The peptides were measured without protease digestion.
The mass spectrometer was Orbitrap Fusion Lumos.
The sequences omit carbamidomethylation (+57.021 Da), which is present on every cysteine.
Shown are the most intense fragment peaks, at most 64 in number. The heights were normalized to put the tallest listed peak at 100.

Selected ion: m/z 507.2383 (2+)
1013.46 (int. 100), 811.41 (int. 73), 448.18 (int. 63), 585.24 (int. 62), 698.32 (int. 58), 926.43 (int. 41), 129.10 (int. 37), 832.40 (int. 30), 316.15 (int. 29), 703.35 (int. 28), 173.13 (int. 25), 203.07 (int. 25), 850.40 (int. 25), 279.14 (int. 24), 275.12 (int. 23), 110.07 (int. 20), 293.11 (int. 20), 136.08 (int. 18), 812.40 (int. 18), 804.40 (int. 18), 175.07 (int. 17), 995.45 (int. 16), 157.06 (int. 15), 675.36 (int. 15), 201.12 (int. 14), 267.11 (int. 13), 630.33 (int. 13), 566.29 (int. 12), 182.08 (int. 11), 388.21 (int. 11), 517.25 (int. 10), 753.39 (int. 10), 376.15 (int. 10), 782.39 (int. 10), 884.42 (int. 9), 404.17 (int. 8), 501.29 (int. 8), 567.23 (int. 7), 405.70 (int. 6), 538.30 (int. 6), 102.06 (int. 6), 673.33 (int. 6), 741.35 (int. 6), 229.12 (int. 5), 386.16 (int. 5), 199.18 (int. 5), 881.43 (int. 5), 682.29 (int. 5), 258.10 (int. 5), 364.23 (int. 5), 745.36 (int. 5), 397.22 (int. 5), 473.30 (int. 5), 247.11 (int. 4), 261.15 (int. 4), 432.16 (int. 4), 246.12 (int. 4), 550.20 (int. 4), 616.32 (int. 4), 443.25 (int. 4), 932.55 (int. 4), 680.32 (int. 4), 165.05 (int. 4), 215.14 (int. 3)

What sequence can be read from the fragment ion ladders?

Precursor at m/z 507.2383 and 2+, hence neutral mass 1012.462 Da.

The y series is read from the C-terminus and starts from water plus a proton (19.018):
y1 182.08: +163.06 = Y
y3 448.18: +266.10 = a mass that would fit E + H
y4 585.24: +137.06 = H
y5 698.32: +113.08 = L/I
y6 811.41: +113.09 = L/I
y7 926.43: +115.02 = D
Subtract the last y ion from the whole peptide (MH+): 87.04 = S

Start at 1.007 (a proton) and follow the b series from the N-terminus:
b2 203.07: +202.06 = a mass that would fit A + M, or D + S
b3 316.15: +113.08 = L/I
b5 566.29: +250.14 = a mass that would fit H + L/I
b6 703.35: +137.06 = H
b7 832.40: +129.05 = E
Spacing between the final b ion and MH+ minus water: 163.06 = Y

The peptide in the match is SDLLHHEY, at 1012.461 Da by calculation. The masses do not tell L from I, so that choice is not read from the ladders.

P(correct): 99%
Peaks accounted for: E immonium 102.06 | H immonium 110.07 | Y immonium 136.08 | a2+ 175.07 | y1+ 182.08 | int. DL-CO 201.12 | b2+ 203.07 | int. DL 229.12 | int. HE 267.11 | int. HH 275.12 | y2-H2O+ 293.11 | b3+ 316.15 | int. LLH 364.23 | int. HHE-H2O 386.16 | int. LHH 388.21 | int. HHE 404.17 | y3+ 448.18 | int. LLHH 501.29 | int. LHHE 517.25 | a5+ 538.30 | b5+ 566.29 | y4-H2O+ 567.23 | y4+ 585.24 | a6+ 675.36 | y5-H2O+ 680.32 | y5+ 698.32 | b6+ 703.35 | a7+ 804.40 | y6+ 811.41 | b7+ 832.40 | y7+ 926.43 | prec+ 1013.46